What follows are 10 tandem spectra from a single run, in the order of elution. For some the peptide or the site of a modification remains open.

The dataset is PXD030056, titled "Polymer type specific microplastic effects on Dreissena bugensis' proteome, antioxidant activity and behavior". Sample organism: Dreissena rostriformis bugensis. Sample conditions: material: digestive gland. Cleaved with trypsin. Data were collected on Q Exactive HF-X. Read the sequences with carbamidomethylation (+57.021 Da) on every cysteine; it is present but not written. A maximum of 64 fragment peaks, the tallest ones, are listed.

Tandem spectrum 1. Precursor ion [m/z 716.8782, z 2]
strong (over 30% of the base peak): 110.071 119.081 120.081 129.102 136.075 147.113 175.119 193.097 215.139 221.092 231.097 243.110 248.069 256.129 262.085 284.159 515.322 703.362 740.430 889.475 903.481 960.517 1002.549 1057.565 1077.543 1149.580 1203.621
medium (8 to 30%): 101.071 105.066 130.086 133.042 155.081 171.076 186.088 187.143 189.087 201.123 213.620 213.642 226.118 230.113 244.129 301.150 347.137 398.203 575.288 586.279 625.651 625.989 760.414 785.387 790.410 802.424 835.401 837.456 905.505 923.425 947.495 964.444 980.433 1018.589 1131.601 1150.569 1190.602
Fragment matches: 129.102 (y1-H2O); 130.086 (y1-NH3); 133.042 (immonium C(cam)); 136.075 (immonium Y); 147.113 (y1); 226.118 (int(PGA)); 256.129 (int(APS)); 262.085 (b2); 515.322 (y5); 740.430 (y8); 960.517 (y10); 1057.565 (y11)
Peptide: TCLPGYPGAPSAIK as its M+1 isotope
Estimated probability: 90%
Matched intensity: 31%; Protein: Fibronectin type-III domain-containing protein (DPMN_005633, A0A9D4MSK6)
Probable second peptide in the scan: LSTEVTVEDQLAK, 2+, precursor 716.88. Ions: 201.123 (b2); 703.362 (y6); 802.424 (y7); 903.481 (y8); 1002.549 (y9)

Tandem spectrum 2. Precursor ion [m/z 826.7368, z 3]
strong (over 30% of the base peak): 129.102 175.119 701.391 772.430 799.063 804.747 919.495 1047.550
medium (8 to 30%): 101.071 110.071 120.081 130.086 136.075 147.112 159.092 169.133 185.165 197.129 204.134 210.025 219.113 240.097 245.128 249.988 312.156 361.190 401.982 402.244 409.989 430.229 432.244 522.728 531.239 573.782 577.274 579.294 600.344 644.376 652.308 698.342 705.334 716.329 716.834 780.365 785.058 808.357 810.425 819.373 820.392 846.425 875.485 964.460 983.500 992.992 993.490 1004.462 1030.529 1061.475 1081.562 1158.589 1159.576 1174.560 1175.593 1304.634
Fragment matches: nothing assigned
Peptide: no reliable match

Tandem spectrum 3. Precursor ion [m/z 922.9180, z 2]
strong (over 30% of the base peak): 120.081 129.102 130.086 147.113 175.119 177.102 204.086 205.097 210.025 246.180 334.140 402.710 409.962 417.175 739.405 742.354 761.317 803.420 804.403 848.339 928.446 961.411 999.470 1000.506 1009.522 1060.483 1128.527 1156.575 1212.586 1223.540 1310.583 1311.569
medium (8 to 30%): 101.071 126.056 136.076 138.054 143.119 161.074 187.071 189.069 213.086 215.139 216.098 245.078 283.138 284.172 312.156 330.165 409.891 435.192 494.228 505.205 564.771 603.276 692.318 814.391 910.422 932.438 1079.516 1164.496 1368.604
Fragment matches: 120.081 (immonium F); 129.102 (y1-H2O); 130.086 (y1-NH3); 136.076 (immonium Y); 147.113 (y1); 177.102 (a2); 205.097 (b2); 284.172 (y2); 312.156 (int(ETV-H2O)); 330.165 (int(ETV)); 334.140 (b3); 417.175 (b4-H2O); 435.192 (b4); 603.276 (b6-H2O); 761.317 (y6); 848.339 (y7); 961.411 (y8); 1060.483 (y9); 1223.540 (y10); 1310.583 (y11)
Peptide: GFETVSYVISGEMCHK as its M+1 isotope
Estimated probability: 99%
Matched intensity: 39%; Protein: Pirin (DPMN_080106, A0A9D3YUH9)

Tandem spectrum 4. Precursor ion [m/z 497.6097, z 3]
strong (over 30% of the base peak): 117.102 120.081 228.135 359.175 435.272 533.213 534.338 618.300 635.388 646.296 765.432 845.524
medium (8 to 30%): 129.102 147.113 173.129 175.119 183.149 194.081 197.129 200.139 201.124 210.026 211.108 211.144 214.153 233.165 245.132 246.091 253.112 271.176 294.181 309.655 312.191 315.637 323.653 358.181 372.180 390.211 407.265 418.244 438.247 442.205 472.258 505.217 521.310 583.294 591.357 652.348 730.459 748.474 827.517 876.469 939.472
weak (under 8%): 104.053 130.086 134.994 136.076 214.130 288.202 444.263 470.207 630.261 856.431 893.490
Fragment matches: 120.081 (immonium F); 129.102 (y1-H2O); 130.086 (y1-NH3); 147.113 (y1); 323.653 (b5²⁺); 372.180 (b6²⁺); 407.265 (y3); 505.217 (a4); 533.213 (b4); 618.300 (a5); 635.388 (y5); 646.296 (b5); 730.459 (y6-H2O); 827.517 (y7-H2O); 845.524 (y7); 856.431 (b7)
Peptide: SRECLPLT[Formyl]VFLK
Estimated probability: 45%
Lower-ranked matches: something else (55%)

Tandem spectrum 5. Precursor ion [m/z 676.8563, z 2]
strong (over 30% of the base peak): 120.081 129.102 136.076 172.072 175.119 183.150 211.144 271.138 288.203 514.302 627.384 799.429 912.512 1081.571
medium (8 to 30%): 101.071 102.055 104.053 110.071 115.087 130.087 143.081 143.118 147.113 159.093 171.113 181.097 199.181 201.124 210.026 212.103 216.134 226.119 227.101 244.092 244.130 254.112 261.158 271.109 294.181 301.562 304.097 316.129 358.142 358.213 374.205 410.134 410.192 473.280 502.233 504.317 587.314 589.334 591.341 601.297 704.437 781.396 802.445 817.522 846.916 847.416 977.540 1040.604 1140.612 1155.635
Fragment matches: 120.081 (immonium F); 129.102 (y1-H2O); 130.087 (y1-NH3); 136.076 (immonium Y); 147.113 (y1); 212.103 (b2); 294.181 (y2); 358.142 (b3-NH3); 358.213 (int(PIF)); 504.317 (y4); 591.341 (y5); 704.437 (y6); 817.522 (y7); 977.540 (y8); 1140.612 (y9)
Peptide: NPYCILSPIFK as its M+1 isotope
Estimated probability: 99%
Matched intensity: 30%; Protein: RanBD1 domain-containing protein (DPMN_001463, A0A9D4RSV9)

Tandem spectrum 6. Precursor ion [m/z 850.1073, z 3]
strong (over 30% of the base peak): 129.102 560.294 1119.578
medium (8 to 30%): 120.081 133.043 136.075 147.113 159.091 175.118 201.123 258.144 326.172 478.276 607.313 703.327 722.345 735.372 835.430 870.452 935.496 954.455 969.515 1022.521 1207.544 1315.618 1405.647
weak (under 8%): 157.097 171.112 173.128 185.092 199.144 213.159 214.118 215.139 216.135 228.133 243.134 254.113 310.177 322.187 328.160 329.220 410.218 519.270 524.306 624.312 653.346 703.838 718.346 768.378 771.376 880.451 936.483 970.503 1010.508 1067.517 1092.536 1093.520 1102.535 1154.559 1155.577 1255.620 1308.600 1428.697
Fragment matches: 120.081 (b2-H2O²⁺); 129.102 (int(GV-CO)); 136.075 (immonium Y); 157.097 (int(GV)); 171.112 (int(GI)); 173.128 (int(SL-CO)); 175.118 (y1); 185.092 (int(PS)); 199.144 (int(VV)); 201.123 (int(SL)); 322.187 (y2); 478.276 (y4); 560.294 (y10²⁺); 607.313 (y5); 624.312 (b5); 718.346 (y6-NH3); 735.372 (y6); 771.376 (b6); 870.452 (b7); 880.451 (y17-NH3²⁺); 935.496 (y8); 969.515 (b8); 1022.521 (y9); 1102.535 (y10-NH3); 1119.578 (y10); 1315.618 (b12); 1428.697 (b13)
Peptide: KQFGYFVVSSDGIPSSLQEGVFR as its M+1 isotope
Estimated probability: 90%
Matched intensity: 59%; Protein: Phosphatidylinositol-3-phosphatase SAC1 (DPMN_170007, A0A9D4DXT4)

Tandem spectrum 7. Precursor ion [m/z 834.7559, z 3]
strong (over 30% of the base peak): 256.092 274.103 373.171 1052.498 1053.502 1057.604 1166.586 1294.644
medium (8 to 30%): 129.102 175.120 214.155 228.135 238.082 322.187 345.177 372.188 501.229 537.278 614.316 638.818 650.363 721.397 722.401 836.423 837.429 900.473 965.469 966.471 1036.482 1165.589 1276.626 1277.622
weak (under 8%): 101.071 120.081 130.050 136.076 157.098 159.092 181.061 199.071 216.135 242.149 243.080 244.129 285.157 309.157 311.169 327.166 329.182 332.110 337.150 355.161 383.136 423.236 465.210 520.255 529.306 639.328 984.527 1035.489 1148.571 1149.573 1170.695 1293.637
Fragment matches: 101.071 (immonium Q); 129.102 (y1-H2O); 159.092 (immonium W); 243.080 (b2-H2O); 900.473 (y15²⁺); 984.527 (y17²⁺)
Peptide: EMGTNPAPWTTDEQKLLEQALK as its M+2 isotope
Estimated probability: 60%
Lower-ranked matches: something else (40%)

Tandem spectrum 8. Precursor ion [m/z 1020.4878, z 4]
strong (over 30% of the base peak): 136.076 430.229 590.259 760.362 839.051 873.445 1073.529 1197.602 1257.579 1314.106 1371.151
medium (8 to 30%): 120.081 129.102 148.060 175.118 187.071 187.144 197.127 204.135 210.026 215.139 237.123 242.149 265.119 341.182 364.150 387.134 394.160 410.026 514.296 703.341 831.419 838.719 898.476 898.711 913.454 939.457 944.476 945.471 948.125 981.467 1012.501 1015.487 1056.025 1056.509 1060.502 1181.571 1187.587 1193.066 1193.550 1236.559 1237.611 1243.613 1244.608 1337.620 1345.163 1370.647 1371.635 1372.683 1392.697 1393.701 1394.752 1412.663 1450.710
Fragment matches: 120.081 (b3-H2O²⁺); 129.102 (y1-H2O); 136.076 (immonium Y); 187.071 (int(EG)); 187.144 (int(IT-CO)); 197.127 (int(IT-H2O)); 204.135 (y2); 215.139 (int(IT)); 237.123 (int(TY-CO)); 242.149 (int(AGI)); 265.119 (int(TY)); 364.150 (int(YEA)); 387.134 (int(CPE)); 394.160 (int(TYE)); 430.229 (y4); 590.259 (y5); 703.341 (y6); 760.362 (y7); 838.719 (b22³⁺); 839.051 (b22³⁺ iso1); 873.445 (y8); 944.476 (y9); 1012.501 (b18²⁺); 1015.487 (precursor-H2O⁴⁺); 1056.025 (b19²⁺); 1056.509 (y10-NH3); 1073.529 (y10); 1193.066 (b21²⁺); 1236.559 (y32³⁺); 1257.579 (b22²⁺); 1314.106 (b23²⁺); 1337.620 (y12); 1370.647 (b24²⁺); 1371.151 (b24²⁺ iso1); 1412.663 (b25-NH3²⁺); 1450.710 (y13)
Peptide: KAGISPDQVQVVELHDCFSCNELITYEALGLCPEGK as its M+2 isotope
Estimated probability: 80%
Lower-ranked matches: something else (20%)

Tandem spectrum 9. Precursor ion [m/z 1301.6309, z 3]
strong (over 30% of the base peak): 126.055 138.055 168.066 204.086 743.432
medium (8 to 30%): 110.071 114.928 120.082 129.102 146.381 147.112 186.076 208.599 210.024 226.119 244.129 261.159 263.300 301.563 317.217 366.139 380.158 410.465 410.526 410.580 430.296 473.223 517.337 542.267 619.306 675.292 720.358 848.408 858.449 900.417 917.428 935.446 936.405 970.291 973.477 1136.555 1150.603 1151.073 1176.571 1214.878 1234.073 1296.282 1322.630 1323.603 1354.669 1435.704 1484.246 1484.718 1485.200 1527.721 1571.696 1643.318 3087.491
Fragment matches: 110.071 (immonium H); 120.082 (immonium F); 129.102 (y1-H2O); 147.112 (y1); 261.159 (b2); 317.217 (y3); 430.296 (y4); 517.337 (y5); 743.432 (y7); 858.449 (y8); 973.477 (y9); 1136.555 (y10); 1571.696 (b26-NH3²⁺)
Peptide: IFDQETQSPYFNYVNQGVTHQIRYDDPESLGIK as its M+1 isotope
Estimated probability: 80%
Lower-ranked matches: something else (20%)

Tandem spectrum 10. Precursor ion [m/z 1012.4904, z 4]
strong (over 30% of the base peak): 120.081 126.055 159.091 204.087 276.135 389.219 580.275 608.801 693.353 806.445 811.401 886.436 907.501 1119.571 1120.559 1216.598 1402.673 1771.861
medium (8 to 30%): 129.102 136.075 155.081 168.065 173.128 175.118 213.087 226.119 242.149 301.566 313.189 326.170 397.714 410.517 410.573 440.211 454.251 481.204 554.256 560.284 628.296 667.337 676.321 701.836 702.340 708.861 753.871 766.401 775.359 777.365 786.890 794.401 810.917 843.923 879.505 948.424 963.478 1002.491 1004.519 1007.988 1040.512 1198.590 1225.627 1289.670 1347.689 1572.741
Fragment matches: 120.081 (immonium F); 136.075 (immonium Y); 159.091 (immonium W); 175.118 (y1); 213.087 (int(PD)); 326.170 (int(LPD)); 397.714 (b7²⁺); 440.211 (int(NLPD)); 454.251 (b8²⁺); 554.256 (y4); 560.284 (b10²⁺); 608.801 (y10²⁺); 667.337 (y5); 701.836 (y11²⁺); 702.340 (y11²⁺ iso1); 753.871 (b13²⁺); 766.401 (y6); 786.890 (y13²⁺); 794.401 (b7); 879.505 (a8); 886.436 (y7-NH3); 907.501 (b8); 963.478 (y16-NH3²⁺); 1004.519 (y8); 1007.988 (precursor-NH3⁴⁺); 1119.571 (b10); 1198.590 (b31³⁺); 1216.598 (y10); 1402.673 (y11)
Peptide: TPERPVNLPDINCFTDYAQELGIWPDTHVITYDR as its M+1 isotope
Estimated probability: 75%
Lower-ranked matches: TPERPVNLPDIN[Deamidated]CFTDYAQELGIWPDTHVITYDR (10%); TPERPVNLPDINCFTDYAQ[Deamidated]ELGIWPDTHVITYDR (5%)
Protein: Sulfurtransferase (DPMN_095023, A0A9D4L763)